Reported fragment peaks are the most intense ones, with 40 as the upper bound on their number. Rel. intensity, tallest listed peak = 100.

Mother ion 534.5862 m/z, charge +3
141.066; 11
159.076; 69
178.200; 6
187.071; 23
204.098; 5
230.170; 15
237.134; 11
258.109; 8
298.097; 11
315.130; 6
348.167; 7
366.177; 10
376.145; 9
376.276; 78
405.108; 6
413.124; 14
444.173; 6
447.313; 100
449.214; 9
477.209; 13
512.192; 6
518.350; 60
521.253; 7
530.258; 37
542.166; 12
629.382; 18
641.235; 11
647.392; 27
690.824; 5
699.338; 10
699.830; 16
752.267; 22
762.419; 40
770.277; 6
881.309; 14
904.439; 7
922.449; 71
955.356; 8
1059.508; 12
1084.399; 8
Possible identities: {"DAQEVHC[Carbamidomethyl]DEAAK[TMT6plex]": "confident, 99%"}
Modified residues: carbamidomethylation on C7 and a TMT 6/10/11-plex tag on K12
Molecular formula: C62[13C]4H105N18[15N]O25S
Calculated monoisotopic mass: 1600.7354 Da
Explained intensity: 86%
Cleavages seen: 10 of 11
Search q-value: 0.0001
Protein match: Biotinidase (Btd, Q8CIF4)
Order taken from the database: D1-A2
Interpreted peaks: 159.076 -> a2, 187.071 -> b2, 230.170 -> cleaved tag, 237.134 -> internal-VH, 258.109 -> internal-QE, 298.097 -> internal-HC[Carbamidomethyl], 315.130 -> b3, 348.167 -> internal-EVH-H2O, 366.177 -> internal-EVH, 376.276 -> y1, 405.108 -> internal-C[Carbamidomethyl]DE, 413.124 -> internal-HC[Carbamidomethyl]D, 444.173 -> b4, 447.313 -> y2, 512.192 -> internal-VHC[Carbamidomethyl]D, 518.350 -> y3, 521.253 -> y7-H2O 2+, 530.258 -> y7 2+, 542.166 -> internal-HC[Carbamidomethyl]DE, 629.382 -> y4-H2O, 647.392 -> y4, 699.338 -> y10-H2O 2+, 699.830 -> y10-NH3 2+, 762.419 -> y5, 904.439 -> y6-H2O, 922.449 -> y6, 955.356 -> b8, 1059.508 -> y7, 1084.399 -> b9

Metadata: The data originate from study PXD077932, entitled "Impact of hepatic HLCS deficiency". The origin of the sample is Mus musculus. The sample was digested using trypsin. Acquired on Orbitrap Fusion Lumos with HCD.